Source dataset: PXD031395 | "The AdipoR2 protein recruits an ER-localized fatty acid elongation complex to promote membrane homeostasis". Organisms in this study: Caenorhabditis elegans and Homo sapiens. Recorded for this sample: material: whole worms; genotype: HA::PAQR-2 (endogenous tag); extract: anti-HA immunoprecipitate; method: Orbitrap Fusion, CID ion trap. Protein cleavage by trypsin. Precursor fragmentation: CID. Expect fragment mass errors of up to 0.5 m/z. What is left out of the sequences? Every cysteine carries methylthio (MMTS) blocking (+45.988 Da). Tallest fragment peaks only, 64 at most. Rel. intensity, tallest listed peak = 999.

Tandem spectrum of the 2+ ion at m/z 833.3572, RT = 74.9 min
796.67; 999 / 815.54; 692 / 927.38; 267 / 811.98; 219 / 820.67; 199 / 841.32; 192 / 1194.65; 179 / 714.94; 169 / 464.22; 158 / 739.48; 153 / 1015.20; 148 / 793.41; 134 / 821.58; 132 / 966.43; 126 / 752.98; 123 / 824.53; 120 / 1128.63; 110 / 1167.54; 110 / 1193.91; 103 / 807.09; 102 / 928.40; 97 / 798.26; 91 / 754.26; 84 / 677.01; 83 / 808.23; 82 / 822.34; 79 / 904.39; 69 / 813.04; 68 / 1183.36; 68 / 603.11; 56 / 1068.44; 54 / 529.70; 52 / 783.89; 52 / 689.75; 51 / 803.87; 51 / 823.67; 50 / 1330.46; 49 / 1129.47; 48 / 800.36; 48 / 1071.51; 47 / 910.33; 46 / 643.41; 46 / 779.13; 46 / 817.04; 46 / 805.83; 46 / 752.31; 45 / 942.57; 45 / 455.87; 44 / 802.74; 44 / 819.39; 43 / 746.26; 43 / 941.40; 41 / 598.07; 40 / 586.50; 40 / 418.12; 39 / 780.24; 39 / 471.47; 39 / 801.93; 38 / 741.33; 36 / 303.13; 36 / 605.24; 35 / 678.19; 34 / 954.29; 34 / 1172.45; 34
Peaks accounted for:
| m/z | ion |
|---|---|
| 598.07 | b5 |
| 605.24 | y5 |
| 739.48 | y12++ |
| 754.26 | y6 |
| 824.53 | precursor-H2O++ |
| 841.32 | y7 |
| 954.29 | y8 |
| 1068.44 | y9 |
| 1172.45 | b10-H2O |
| 1183.36 | y10 |
| 1330.46 | y11 |
First choice: TSFFDNISCESLEK
ID confidence: 0.90
Modifications: only the fixed ones
Formula: C71H108N16O26S2
Theoretical neutral mass: 1664.7062 Da
Precursor error: -3.8 ppm
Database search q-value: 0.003
From protein: Protein LSM14 homolog car-1 (car-1, Q9XW17)
Species: Caenorhabditis elegans
Neutral mass: 1664.700 Da